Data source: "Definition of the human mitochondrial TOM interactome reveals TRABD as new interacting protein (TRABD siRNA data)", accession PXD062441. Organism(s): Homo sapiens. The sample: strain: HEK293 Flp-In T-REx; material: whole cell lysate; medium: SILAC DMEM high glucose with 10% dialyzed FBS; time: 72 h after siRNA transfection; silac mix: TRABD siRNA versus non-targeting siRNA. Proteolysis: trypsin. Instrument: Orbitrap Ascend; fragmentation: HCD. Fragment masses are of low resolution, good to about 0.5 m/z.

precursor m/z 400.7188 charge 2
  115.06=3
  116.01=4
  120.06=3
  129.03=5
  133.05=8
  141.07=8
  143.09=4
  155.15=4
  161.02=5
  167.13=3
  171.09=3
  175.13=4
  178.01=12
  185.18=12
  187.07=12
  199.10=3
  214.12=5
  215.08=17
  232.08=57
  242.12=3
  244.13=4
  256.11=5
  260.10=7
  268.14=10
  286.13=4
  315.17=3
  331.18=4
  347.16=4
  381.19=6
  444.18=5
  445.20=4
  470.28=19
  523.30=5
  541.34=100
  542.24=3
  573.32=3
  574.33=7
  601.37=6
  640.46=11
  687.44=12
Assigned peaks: 541.34 = y5, 232.08 = a2, 470.28 = y4, 185.18 = y1, 640.46 = y6, 268.14 = y2-H2O, 133.05 = a1, 260.10 = b2, 381.19 = y3-H2O, 523.30 = y5-H2O, 331.18 = b3, 286.13 = y2, 242.12 = b2-H2O, 167.13 = y1-H2O, 542.24 = y5 M+1
Ranking:
#1 C[+57.0215]VAALTR[+10.0083]: 0.99
Modifications: carbamidomethylation on C1 and a heavy SILAC label on R7 | Bonds covered: 5 of 6 | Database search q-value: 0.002 | Taxon: Homo sapiens